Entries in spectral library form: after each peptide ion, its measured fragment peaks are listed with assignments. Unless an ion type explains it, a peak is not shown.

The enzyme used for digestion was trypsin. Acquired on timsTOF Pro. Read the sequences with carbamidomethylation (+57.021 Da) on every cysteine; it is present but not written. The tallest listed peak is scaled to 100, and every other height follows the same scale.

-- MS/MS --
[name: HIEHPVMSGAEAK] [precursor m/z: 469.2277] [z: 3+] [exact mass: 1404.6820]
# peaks
517.245 = 100% <b4>
362.180 = 51% <b3-18>
380.188 = 37% <b3>
562.275 = 35% <y6>
489.253 = 29% <a4>
251.147 = 16% <b2>
494.736 = 16% <b9^2>
792.383 = 13% <y8>
693.314 = 13% <y7>
357.189 = 11% <b6^2>
347.185 = 10% <y3>
334.183 = 9% <internal-HPV>
418.228 = 8% <y4>
485.729 = 8% <b9-18^2>
544.257 = 7% <y6-18>
345.133 = 7% <internal-SGAE>
272.120 = 6% <internal-AEA>
675.314 = 6% <y7-18>
713.360 = 6% <b6>
466.217 = 6% <b8^2>
988.459 = 6% <b9>
Est. probability: 99%

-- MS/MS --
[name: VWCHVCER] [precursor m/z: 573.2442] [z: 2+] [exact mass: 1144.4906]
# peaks
860.340 = 100% <y6>
700.312 = 85% <y5>
563.253 = 69% <y4>
430.674 = 39% <y6^2>
523.707 = 25% <y7^2>
515.201 = 25% <y7-17^2>
464.185 = 18% <y3>
1047.429 = 17% <y7+i>
1046.421 = 15% <y7>
397.160 = 13% <internal-CHV>
350.658 = 12% <y5^2>
286.153 = 7% <b2>
843.317 = 6% <y6-17>
421.671 = 6% <b6^2>
290.080 = 5% <internal-CE>
304.162 = 4% <y2>
Est. probability: 99%